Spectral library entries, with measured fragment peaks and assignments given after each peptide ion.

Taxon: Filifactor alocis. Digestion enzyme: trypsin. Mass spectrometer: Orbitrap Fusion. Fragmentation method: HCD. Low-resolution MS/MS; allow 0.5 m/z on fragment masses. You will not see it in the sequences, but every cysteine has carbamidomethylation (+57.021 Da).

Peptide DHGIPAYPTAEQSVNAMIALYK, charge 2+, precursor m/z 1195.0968
(169.10;8)
(173.06;8)
(200.21;6)
(253.12;18) <b2>
(263.15;8)
(310.06;81) <y2 or b3>
(311.00;16)
(332.16;6)
(335.99;6)
(373.03;6)
(377.18;12)
(395.25;34) <a4>
(396.40;7)
(405.12;11) <b4-H2O or y3-H2O>
(423.09;100) <y3 or b4>
(424.17;16)
(443.19;7)
(453.15;6)
(481.28;8)
(493.18;6)
(494.27;12) <y4>
(545.07;6)
(553.23;7)
(558.19;6)
(586.49;13)
(591.23;8) <b6>
(616.21;6)
(628.28;6)
(681.04;7)
(707.75;8)
(711.90;7)
(726.10;12) <a7>
(730.51;7)
(737.51;10)
(738.24;6) <y6>
(741.65;6)
(754.44;18) <b7>
(755.23;8)
(756.21;6)
(800.38;9)
(801.42;10)
(818.56;11) <y15^2+>
(821.47;6)
(826.43;25) <b16^2+>
(836.92;12)
(892.51;20)
(900.16;7)
(923.46;9) <y8>
(940.77;7)
(949.08;12)
(960.34;7)
(961.13;7)
(970.35;6)
(984.06;47) <y18^2+ or b19^2+>
(984.85;16)
(987.51;7)
(996.90;6)
(1002.31;7)
(1003.24;7)
(1009.64;9)
(1023.31;10) <b10>
(1032.11;7)
(1040.80;7)
(1060.89;6)
(1070.48;7)
(1086.12;9)
(1087.42;6)
(1094.40;6)
(1109.33;10) <y10>
(1111.47;6)
(1117.04;6)
(1118.58;10)
(1121.58;6)
(1128.30;8)
(1142.33;7)
(1147.02;6)
(1157.38;10)
(1177.86;7)
(1186.25;16) <p-H2O^2+>
(1187.37;12)
(1197.39;10)
(1237.49;14) <y11>
(1250.18;6)
(1277.51;7)
(1296.77;8)
(1300.02;8)
(1307.55;10)
(1366.59;6) <y12>
(1474.79;10)
(1476.67;6)
(1477.89;7)
(1508.01;6)
(1635.72;21) <y15>
(1636.60;28)
(1637.77;10)
(1671.67;6)
(1672.81;6)
(1966.63;24) <b19 or y18>
(1967.61;27)
(1968.62;19)
Estimated probability: 99%

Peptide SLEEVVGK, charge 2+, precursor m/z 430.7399
(147.14;8) <y1>
(149.03;2)
(171.16;5)
(173.06;100) <a2>
(174.09;9)
(175.05;3)
(185.11;3)
(186.12;5)
(187.99;3)
(191.08;3)
(199.01;2)
(201.09;11) <b2>
(204.08;23) <y2>
(206.19;2)
(210.97;2)
(215.10;3)
(229.07;2)
(235.08;6)
(251.06;18)
(252.07;5)
(259.03;13)
(260.11;4)
(276.49;2)
(282.31;2)
(285.13;2)
(288.08;2)
(301.58;3)
(303.13;16) <y3>
(304.14;4)
(312.15;4) <b3-H2O>
(312.87;3)
(328.28;2)
(330.17;3) <b3>
(331.27;2)
(340.14;8)
(340.91;2)
(342.06;3)
(343.03;3)
(350.31;4)
(358.17;14)
(359.06;3)
(360.40;4)
(361.10;5)
(363.18;5)
(371.52;2)
(372.55;10)
(387.06;4)
(393.24;4)
(394.62;3)
(396.89;4)
(398.51;2)
(402.01;4)
(411.33;2)
(413.08;5)
(415.38;4)
(417.39;3)
(428.70;6)
(449.52;6)
(451.78;4)
(456.53;3)
(458.47;2)
(459.09;2)
(460.68;3)
(466.62;4)
(470.66;7)
(471.31;3)
(479.85;2)
(483.36;3)
(487.92;3)
(493.00;3)
(498.85;5)
(508.74;2)
(510.18;3)
(513.36;3)
(516.38;3)
(524.48;5)
(531.29;6) <y5>
(545.28;2)
(548.01;4)
(549.18;7)
(551.06;3)
(553.51;29)
(554.43;5)
(557.11;12)
(566.99;3)
(570.74;3)
(571.57;3)
(581.37;6)
(582.33;3)
(590.76;2)
(598.93;2)
(627.36;2)
(641.36;5)
(642.27;7) <y6-H2O>
(643.14;2) <y6-H2O iso1>
(656.76;2)
(657.68;4)
(660.29;24) <y6>
(661.28;12) <y6 iso1>
(671.41;2)
Estimated probability: 99%

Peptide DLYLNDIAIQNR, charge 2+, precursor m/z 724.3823
(175.05;8) <y1>
(201.10;49) <a2>
(202.22;5)
(228.22;8)
(229.07;62) <b2>
(230.06;14)
(242.03;6)
(249.09;18)
(250.05;5)
(272.04;4) <y2-NH3>
(277.03;15)
(277.93;4)
(281.07;3)
(289.19;14) <y2>
(305.09;3)
(342.14;4)
(343.21;13)
(344.23;3)
(346.32;3)
(347.21;12)
(348.17;6)
(356.23;2)
(374.14;4) <b3-H2O>
(383.19;4)
(391.25;4)
(392.13;70) <b3>
(393.09;12) <b3 iso1>
(400.16;7) <y3-NH3>
(411.17;3)
(414.15;3)
(417.24;40) <y3>
(418.17;10) <y3 iso1>
(423.86;3)
(428.25;3)
(431.61;3)
(439.21;2)
(441.21;4)
(460.18;3)
(461.24;3)
(466.07;3)
(478.27;2)
(505.27;8) <b4>
(506.19;11)
(507.16;4)
(513.33;4)
(514.24;3)
(528.26;3)
(529.14;3)
(530.24;31) <y4>
(531.22;13) <y4 iso1>
(559.45;4)
(560.17;2)
(573.15;3)
(574.21;5)
(576.18;2)
(584.42;4)
(601.28;89) <y5>
(602.27;39) <y5 iso1>
(603.23;8)
(604.99;3)
(611.59;3)
(619.29;5) <b5>
(620.29;3)
(637.67;3)
(658.54;3)
(673.29;3)
(714.37;39) <y6>
(715.35;16)
(716.24;6)
(717.22;7) <b6-NH3>
(734.21;6) <b6>
(774.49;4)
(778.09;3)
(784.32;4)
(788.09;3)
(812.38;3) <y7-NH3>
(829.33;38) <y7>
(830.31;27)
(831.13;6)
(926.42;13) <y8-NH3>
(927.44;11)
(943.40;100) <y8>
(944.38;69) <y8 iso1>
(945.36;18)
(954.47;4)
(966.83;6)
(1005.39;6)
(1039.44;7)
(1040.44;7)
(1041.37;3)
(1056.43;64) <y9>
(1057.42;41) <y9 iso1>
(1058.48;16)
(1067.48;4)
(1068.54;3)
(1153.90;3)
(1202.58;5) <y10-NH3>
(1219.55;15) <y10>
(1220.55;15)
(1221.51;5)
Estimated probability: 99%

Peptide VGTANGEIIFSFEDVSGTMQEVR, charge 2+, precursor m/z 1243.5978
(175.09;26) <y1>
(242.13;22)
(299.95;19)
(325.96;19)
(340.17;20)
(344.05;19)
(372.17;25)
(381.14;25)
(433.26;23)
(444.19;19)
(468.11;17)
(483.15;23) <b6-NH3>
(513.11;19)
(523.22;25)
(527.23;18)
(530.90;52)
(532.02;21)
(581.15;39)
(584.05;23)
(594.18;42)
(611.19;19) <b7-H2O>
(612.25;72)
(613.15;26)
(615.25;26)
(629.22;30) <b7>
(630.25;34)
(641.11;20)
(644.57;18)
(662.37;34) <y5>
(663.27;31)
(664.32;30)
(665.34;25)
(682.45;18)
(690.54;17)
(697.17;31)
(702.99;17)
(707.38;27)
(714.31;22) <a8>
(719.10;23)
(722.26;18)
(724.35;32)
(725.39;51)
(742.35;64) <b8>
(753.12;21)
(756.42;22)
(763.11;25) <y6>
(764.18;18)
(771.43;21)
(790.51;24)
(820.31;70) <y7>
(821.41;37) <y7 iso1>
(827.35;19) <a9>
(836.22;19)
(837.43;18)
(838.27;19) <b9-NH3>
(840.45;40)
(844.40;19)
(855.31;28) <b9>
(856.63;25)
(863.36;20)
(907.34;44) <y8>
(908.33;59)
(916.23;19)
(918.43;18)
(931.27;23)
(945.95;23)
(958.67;19)
(971.74;22)
(984.40;25) <b10-H2O>
(986.67;18)
(988.34;19) <y9-H2O>
(1006.48;28) <y9>
(1066.36;22)
(1071.29;24)
(1093.68;17)
(1104.52;18)
(1121.39;49) <y10>
(1122.39;22) <y10 iso1>
(1137.09;23)
(1194.38;19)
(1200.86;24)
(1202.52;25)
(1204.60;23)
(1250.48;44) <y11>
(1251.52;23) <y11 iso1>
(1322.94;34)
(1353.92;37)
(1397.50;36) <y12>
(1398.55;45)
(1399.43;24)
(1446.23;18)
(1484.54;100) <y13>
(1485.56;80) <y13 iso1>
(1491.59;20)
(1631.55;78) <y14>
(1632.58;82) <y14 iso1>
(1633.61;43)
(1744.66;58) <y15>
(1745.79;40) <y15 iso1>
(1857.83;23) <y16>
Estimated probability: 99%